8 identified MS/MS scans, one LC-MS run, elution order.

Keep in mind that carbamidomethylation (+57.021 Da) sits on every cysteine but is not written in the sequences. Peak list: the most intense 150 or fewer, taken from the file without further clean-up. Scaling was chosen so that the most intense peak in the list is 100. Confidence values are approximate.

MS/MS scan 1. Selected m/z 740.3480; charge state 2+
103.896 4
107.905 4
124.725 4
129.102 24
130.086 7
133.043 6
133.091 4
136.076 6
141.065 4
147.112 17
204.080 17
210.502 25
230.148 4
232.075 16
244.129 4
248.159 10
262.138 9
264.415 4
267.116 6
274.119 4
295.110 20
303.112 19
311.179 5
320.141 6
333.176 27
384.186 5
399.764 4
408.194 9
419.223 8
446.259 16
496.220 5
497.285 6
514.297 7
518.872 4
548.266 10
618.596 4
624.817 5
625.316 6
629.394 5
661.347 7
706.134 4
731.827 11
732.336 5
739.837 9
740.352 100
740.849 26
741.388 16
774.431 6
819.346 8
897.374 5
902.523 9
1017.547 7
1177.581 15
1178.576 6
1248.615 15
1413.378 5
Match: CAACDKLIEGNTK
Probability: 0.99
Peak assignments: 129.102 is y1-H2O, 130.086 is y1-NH3, 133.043 is a1, 147.112 is y1, 204.080 is a2, 230.148 is y2-H2O, 232.075 is b2, 244.129 is internal DK, 248.159 is y2, 303.112 is b3, 419.223 is y4, 548.266 is y5, 624.817 is y11++, 625.316 is y11++ M+1, 661.347 is y6, 731.827 is parent-NH3++, 732.336 is parent-NH3++ M+1, 740.352 is parent++, 740.849 is parent++ M+1, 774.431 is y7, 819.346 is b7, 902.523 is y8, 1017.547 is y9, 1177.581 is y10, 1178.576 is y10 M+1, 1248.615 is y11

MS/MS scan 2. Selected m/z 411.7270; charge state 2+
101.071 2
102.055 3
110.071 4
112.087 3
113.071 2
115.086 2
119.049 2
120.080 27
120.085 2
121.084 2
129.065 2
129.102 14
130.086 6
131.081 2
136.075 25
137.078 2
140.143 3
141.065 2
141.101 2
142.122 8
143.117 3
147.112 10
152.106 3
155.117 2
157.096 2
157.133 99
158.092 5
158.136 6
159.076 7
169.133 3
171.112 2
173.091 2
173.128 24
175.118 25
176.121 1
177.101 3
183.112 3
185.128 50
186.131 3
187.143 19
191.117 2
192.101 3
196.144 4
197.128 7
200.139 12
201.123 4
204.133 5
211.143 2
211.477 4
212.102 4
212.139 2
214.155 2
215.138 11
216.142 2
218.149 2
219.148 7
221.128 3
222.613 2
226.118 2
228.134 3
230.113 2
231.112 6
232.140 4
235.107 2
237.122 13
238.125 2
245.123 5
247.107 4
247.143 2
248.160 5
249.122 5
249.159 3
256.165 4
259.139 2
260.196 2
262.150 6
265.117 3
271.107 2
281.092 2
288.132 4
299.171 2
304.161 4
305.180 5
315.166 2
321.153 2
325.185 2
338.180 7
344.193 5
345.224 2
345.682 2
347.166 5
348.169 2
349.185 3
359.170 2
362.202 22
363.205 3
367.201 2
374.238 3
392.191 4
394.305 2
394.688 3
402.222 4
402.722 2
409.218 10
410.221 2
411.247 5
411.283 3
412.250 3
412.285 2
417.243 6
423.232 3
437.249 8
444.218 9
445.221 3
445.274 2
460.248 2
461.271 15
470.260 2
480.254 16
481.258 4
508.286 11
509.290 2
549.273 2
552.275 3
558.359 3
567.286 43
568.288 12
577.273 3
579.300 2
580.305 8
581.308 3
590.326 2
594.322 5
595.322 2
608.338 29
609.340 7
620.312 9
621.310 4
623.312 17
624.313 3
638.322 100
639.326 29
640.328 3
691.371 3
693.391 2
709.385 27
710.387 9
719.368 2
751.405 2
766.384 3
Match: ALASAFSR
Probability: 0.99
Peak assignments: 112.087 is Imm-R-NH3, 120.080 is Imm-F, 121.084 is Imm-F M+1, 131.081 is internal AS-CO, 141.065 is internal AS-H2O, 157.133 is a2, 158.092 is y1-NH3, 158.136 is a2 M+1, 159.076 is internal AS, 175.118 is y1, 176.121 is y1 M+1, 185.128 is b2, 186.131 is b2 M+1, 212.102 is internal ASA-H2O, 230.113 is internal ASA, 235.107 is internal FS, 245.123 is y2-NH3, 256.165 is b3, 262.150 is y2, 325.185 is b4-H2O, 367.201 is y7-H2O++, 392.191 is y3-NH3, 409.218 is y3, 410.221 is y3 M+1, 480.254 is y4, 481.258 is y4 M+1, 549.273 is y5-H2O, 567.286 is y5, 568.288 is y5 M+1, 620.312 is y6-H2O, 621.310 is y6-H2O M+1, 638.322 is y6, 639.326 is y6 M+1, 640.328 is y6 M+2, 751.405 is y7
Looks chimeric with: ITFVGGTK (2+), giving 147.112 is y1, 215.138 is b2, 248.160 is y2, 305.180 is y3, 362.202 is y4, 461.271 is b4, 608.338 is y6, 709.385 is y7

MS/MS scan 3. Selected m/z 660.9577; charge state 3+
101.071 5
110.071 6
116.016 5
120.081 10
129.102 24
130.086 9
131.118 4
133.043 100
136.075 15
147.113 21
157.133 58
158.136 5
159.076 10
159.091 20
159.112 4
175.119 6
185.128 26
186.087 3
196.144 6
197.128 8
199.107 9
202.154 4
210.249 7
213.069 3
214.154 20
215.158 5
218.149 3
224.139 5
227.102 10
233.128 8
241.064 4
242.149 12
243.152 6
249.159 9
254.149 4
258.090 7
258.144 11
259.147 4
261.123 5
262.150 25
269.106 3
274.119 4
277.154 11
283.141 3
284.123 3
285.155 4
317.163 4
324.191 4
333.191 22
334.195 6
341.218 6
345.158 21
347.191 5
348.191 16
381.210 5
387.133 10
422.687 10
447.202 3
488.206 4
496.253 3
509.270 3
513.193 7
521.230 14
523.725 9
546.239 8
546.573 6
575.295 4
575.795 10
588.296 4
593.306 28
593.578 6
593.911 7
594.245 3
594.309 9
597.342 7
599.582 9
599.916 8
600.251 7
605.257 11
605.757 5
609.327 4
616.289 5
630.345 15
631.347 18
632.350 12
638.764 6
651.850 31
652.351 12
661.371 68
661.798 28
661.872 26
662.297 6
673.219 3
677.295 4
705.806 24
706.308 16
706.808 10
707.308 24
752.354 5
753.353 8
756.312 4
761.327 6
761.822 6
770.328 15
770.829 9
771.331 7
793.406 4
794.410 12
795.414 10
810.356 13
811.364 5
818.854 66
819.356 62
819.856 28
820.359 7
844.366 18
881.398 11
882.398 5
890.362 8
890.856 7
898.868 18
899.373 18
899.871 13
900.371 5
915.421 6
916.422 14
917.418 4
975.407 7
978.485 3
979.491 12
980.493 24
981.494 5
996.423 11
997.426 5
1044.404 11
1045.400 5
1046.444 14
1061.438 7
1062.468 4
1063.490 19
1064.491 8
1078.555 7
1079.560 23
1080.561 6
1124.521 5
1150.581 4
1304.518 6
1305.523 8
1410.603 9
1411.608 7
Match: ALCPEGGGDKDAGCPYWK
Probability: 0.99
Peak assignments: 129.102 is y1-H2O, 130.086 is y1-NH3, 133.043 is Imm-C(cam), 136.075 is Imm-Y, 147.113 is y1, 157.133 is a2, 158.136 is a2 M+1, 159.091 is Imm-W, 185.128 is b2, 284.123 is internal PEG, 317.163 is a3, 333.191 is y2, 334.195 is y2 M+1, 345.158 is b3, 387.133 is internal CPE, 447.202 is internal PYW, 496.253 is y3, 513.193 is internal PEGGGD, 546.239 is y15+++, 546.573 is y15+++ M+1, 575.295 is y4-H2O, 593.306 is y4, 599.582 is y16+++, 599.916 is y16+++ M+1, 600.251 is y16+++ M+2, 677.295 is y12++, 705.806 is y13++, 706.308 is y13++ M+1, 706.808 is y13++ M+2, 761.327 is y14-H2O++, 761.822 is y14-H2O++ M+1, 770.328 is y14++, 770.829 is y14++ M+1, 771.331 is y14++ M+2, 810.356 is y6, 811.364 is y6 M+1, 818.854 is y15++, 819.356 is y15++ M+1, 819.856 is y15++ M+2, 820.359 is y15++ M+3, 881.398 is y7, 882.398 is y7 M+1, 890.362 is y16-NH3++, 890.856 is y16-NH3++ M+1, 898.868 is y16++, 899.373 is y16++ M+1, 899.871 is y16++ M+2, 900.371 is y16++ M+3, 996.423 is y8, 997.426 is y8 M+1, 1124.521 is y9, 1410.603 is y13, 1411.608 is y13 M+1
Looks chimeric with: QLVGQYPSVAEK (2+), giving 242.149 is b2, 341.218 is b3, 347.191 is y3, 630.345 is y6, 793.406 is y7, 978.485 is y9

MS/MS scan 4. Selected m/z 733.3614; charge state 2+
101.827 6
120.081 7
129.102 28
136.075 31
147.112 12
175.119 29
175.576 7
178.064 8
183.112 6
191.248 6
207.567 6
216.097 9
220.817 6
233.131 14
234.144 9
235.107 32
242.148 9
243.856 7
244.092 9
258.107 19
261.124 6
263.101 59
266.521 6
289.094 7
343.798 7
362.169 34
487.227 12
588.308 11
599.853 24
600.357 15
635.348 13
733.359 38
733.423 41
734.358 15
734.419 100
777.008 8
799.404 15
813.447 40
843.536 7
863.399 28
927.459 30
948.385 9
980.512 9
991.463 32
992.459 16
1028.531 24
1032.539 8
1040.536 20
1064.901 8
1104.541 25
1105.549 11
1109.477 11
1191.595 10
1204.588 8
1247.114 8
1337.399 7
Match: DFVIQQM(+15.99)NEAVR
Probability: 0.99
Peak assignments: 120.081 is Imm-F, 175.119 is y1, 235.107 is a2, 263.101 is b2, 362.169 is b3, 487.227 is y8-H2O++, 588.308 is y5, 733.359 is parent++, 799.404 is y7-CH4SO, 863.399 is y7, 927.459 is y8-CH4SO, 991.463 is y8, 992.459 is y8 M+1, 1040.536 is y9-CH4SO, 1104.541 is y9, 1105.549 is y9 M+1

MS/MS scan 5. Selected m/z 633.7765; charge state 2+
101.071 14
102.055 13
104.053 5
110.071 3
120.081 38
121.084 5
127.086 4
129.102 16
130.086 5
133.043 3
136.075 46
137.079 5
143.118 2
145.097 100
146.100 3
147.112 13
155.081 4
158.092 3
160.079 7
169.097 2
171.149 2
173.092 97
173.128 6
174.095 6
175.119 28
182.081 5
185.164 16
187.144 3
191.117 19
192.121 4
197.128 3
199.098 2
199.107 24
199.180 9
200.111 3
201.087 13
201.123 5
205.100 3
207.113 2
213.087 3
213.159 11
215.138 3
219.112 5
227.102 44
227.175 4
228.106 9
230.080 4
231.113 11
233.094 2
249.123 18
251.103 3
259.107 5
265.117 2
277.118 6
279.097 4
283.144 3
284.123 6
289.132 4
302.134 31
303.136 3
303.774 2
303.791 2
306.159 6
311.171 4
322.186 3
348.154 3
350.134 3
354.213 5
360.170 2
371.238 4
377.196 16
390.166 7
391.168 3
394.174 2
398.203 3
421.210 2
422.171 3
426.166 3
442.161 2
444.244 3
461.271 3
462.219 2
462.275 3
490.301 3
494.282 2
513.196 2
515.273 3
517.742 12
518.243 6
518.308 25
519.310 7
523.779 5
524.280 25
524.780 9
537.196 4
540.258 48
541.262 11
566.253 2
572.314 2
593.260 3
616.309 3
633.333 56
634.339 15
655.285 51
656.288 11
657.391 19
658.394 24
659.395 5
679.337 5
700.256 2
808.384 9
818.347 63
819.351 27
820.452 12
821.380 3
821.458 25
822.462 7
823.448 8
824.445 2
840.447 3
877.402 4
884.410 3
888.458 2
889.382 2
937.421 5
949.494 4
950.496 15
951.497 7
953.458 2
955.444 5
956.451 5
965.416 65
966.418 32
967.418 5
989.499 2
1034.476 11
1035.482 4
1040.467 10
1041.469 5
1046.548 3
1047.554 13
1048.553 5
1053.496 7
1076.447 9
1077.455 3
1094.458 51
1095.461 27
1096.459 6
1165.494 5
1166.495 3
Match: TAEFYDYAMR
Probability: 0.99
Peak assignments: 102.055 is Imm-E, 104.053 is Imm-M, 120.081 is Imm-F, 121.084 is Imm-F M+1, 136.075 is Imm-Y, 137.079 is Imm-Y M+1, 145.097 is a2, 146.100 is a2 M+1, 155.081 is b2-H2O, 158.092 is y1-NH3, 173.092 is b2, 174.095 is b2 M+1, 175.119 is y1, 201.087 is internal AE, 249.123 is internal EF-CO, 251.103 is internal YD-CO, 259.107 is internal EF-H2O, 277.118 is internal EF, 279.097 is internal YD, 284.123 is b3-H2O, 289.132 is y2-NH3, 302.134 is b3, 303.136 is b3 M+1, 306.159 is y2, 348.154 is internal AEF, 350.134 is internal DYA, 360.170 is y3-NH3, 377.196 is y3, 426.166 is internal FYD, 442.161 is internal YDY, 513.196 is internal YDYA, 540.258 is y4, 541.262 is y4 M+1, 655.285 is y5, 656.288 is y5 M+1, 818.347 is y6, 819.351 is y6 M+1, 965.416 is y7, 966.418 is y7 M+1, 967.418 is y7 M+2, 1076.447 is y8-H2O, 1077.455 is y8-H2O M+1, 1094.458 is y8, 1095.461 is y8 M+1, 1096.459 is y8 M+2, 1165.494 is y9, 1166.495 is y9 M+1
Looks chimeric with: AFPEYPVNSIK (2+), giving 147.112 is y1, 219.112 is b2, 461.271 is y4, 657.391 is y6, 820.452 is y7, 949.494 is y8, 1046.548 is y9

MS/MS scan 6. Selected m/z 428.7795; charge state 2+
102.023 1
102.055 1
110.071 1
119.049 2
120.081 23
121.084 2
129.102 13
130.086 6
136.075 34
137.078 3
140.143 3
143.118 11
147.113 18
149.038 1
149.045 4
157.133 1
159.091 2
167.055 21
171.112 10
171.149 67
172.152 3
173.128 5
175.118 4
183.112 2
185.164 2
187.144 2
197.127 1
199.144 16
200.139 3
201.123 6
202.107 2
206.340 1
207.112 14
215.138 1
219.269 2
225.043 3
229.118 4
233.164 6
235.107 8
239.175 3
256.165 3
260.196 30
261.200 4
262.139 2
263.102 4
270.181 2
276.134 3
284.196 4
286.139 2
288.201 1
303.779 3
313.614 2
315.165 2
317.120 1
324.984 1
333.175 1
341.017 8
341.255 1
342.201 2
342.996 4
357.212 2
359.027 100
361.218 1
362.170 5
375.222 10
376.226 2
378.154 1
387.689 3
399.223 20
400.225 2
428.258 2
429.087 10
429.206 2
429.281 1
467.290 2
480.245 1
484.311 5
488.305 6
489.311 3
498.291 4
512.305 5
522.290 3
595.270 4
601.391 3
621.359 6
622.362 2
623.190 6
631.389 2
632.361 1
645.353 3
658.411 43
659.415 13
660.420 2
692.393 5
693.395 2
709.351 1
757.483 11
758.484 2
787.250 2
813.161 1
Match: VVGILDIK
Probability: 0.99
Peak assignments: 129.102 is y1-H2O, 130.086 is y1-NH3, 147.113 is y1, 171.149 is a2, 172.152 is a2 M+1, 199.144 is b2, 256.165 is b3, 260.196 is y2, 261.200 is y2 M+1, 270.181 is internal VGI, 284.196 is internal GIL, 342.201 is internal ILD, 357.212 is y3-H2O, 375.222 is y3, 376.226 is y3 M+1, 399.223 is internal GILD, 400.225 is internal GILD M+1, 488.305 is y4, 489.311 is y4 M+1, 601.391 is y5, 658.411 is y6, 659.415 is y6 M+1, 660.420 is y6 M+2, 757.483 is y7, 758.484 is y7 M+1
Looks chimeric with: YAVFDLK (2+), giving 235.107 is b2, 522.290 is y4, 621.359 is y5, 692.393 is y6, 709.351 is b6

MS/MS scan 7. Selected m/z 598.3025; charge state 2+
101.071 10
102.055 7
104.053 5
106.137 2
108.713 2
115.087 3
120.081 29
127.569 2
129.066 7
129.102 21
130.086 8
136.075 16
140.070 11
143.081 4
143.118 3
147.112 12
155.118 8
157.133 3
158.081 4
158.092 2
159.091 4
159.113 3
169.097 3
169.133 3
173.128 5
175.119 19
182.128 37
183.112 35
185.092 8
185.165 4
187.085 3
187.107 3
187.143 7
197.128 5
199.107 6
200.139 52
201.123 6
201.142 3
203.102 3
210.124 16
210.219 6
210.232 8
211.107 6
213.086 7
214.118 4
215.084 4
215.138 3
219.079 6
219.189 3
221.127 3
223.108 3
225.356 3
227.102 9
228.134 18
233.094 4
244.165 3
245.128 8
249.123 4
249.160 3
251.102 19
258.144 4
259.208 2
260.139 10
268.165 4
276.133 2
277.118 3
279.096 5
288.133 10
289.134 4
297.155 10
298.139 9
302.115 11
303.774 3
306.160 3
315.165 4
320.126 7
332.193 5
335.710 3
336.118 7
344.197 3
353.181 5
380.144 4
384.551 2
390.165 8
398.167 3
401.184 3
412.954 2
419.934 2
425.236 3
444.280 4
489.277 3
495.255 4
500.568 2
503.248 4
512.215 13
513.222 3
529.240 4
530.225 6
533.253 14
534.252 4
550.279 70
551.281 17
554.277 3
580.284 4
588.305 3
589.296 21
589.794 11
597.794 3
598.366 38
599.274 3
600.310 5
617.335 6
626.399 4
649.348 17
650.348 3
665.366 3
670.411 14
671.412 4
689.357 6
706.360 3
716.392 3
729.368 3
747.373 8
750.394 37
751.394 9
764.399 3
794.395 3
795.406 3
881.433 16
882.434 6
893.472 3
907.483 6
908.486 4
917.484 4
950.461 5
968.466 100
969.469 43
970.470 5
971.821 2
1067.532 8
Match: QVSMTVPFMR
Probability: 0.99
Peak assignments: 101.071 is a1, 104.053 is Imm-M, 120.081 is Imm-F, 158.092 is y1-NH3, 159.113 is internal VS-CO, 169.097 is internal VS-H2O, 169.133 is internal VP-CO, 173.128 is internal TV-CO, 175.119 is y1, 183.112 is internal TV-H2O, 187.107 is internal VS, 197.128 is internal VP, 200.139 is a2, 201.123 is internal TV, 201.142 is a2 M+1, 210.124 is b2-H2O, 211.107 is b2-NH3, 215.084 is internal MT-H2O, 219.079 is internal SM, 228.134 is b2, 233.094 is internal MT, 245.128 is internal PF, 297.155 is b3-H2O, 298.139 is b3-NH3, 302.115 is internal SMT-H2O, 306.160 is y2, 315.165 is b3, 320.126 is internal SMT, 344.197 is internal VPF, 529.240 is b5-H2O, 530.225 is b5-NH3, 533.253 is y4-NH3, 534.252 is y4-NH3 M+1, 550.279 is y4, 551.281 is y4 M+1, 589.296 is parent-H2O++, 589.794 is parent-H2O++ M+1, 649.348 is y5, 650.348 is y5 M+1, 750.394 is y6, 751.394 is y6 M+1, 881.433 is y7, 882.434 is y7 M+1, 950.461 is y8-H2O, 968.466 is y8, 969.469 is y8 M+1, 970.470 is y8 M+2, 1067.532 is y9

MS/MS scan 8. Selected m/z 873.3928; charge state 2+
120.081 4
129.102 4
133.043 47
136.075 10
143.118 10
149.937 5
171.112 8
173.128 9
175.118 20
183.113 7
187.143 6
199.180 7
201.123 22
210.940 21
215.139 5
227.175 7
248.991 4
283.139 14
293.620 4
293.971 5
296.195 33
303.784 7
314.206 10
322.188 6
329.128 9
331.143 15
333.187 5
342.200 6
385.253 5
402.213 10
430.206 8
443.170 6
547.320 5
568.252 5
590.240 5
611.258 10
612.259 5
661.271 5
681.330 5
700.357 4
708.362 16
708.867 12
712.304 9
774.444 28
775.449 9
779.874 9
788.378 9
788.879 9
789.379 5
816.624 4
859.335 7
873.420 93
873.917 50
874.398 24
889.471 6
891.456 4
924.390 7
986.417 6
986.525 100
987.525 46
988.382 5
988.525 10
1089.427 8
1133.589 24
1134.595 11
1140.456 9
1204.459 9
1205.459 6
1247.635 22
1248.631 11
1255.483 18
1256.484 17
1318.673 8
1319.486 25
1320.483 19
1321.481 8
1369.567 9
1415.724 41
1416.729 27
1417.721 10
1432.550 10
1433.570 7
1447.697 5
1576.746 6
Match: ISLLDDTEM(+15.99)TCEFR
Probability: 0.99
Peak assignments: 120.081 is Imm-F, 133.043 is Imm-C(cam), 173.128 is a2, 175.118 is y1, 183.113 is b2-H2O, 201.123 is b2, 296.195 is b3-H2O, 314.206 is b3, 322.188 is y2, 342.200 is internal LLD, 611.258 is y4, 612.259 is y4 M+1, 712.304 is y5, 859.335 is y6, 988.382 is y7, 1089.427 is y8, 1140.456 is y9-CH4SO, 1204.459 is y9, 1205.459 is y9 M+1, 1255.483 is y10-CH4SO, 1256.484 is y10-CH4SO M+1, 1319.486 is y10, 1320.483 is y10 M+1, 1321.481 is y10 M+2, 1432.550 is y11

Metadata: The sample was obtained from Actinia fragacea. Conditions of this sample: material: nematocysts; extract: SDT buffer protein extract, trypsin digest. The peptides come from proteins digested with trypsin. Instrument of acquisition: Q Exactive HF.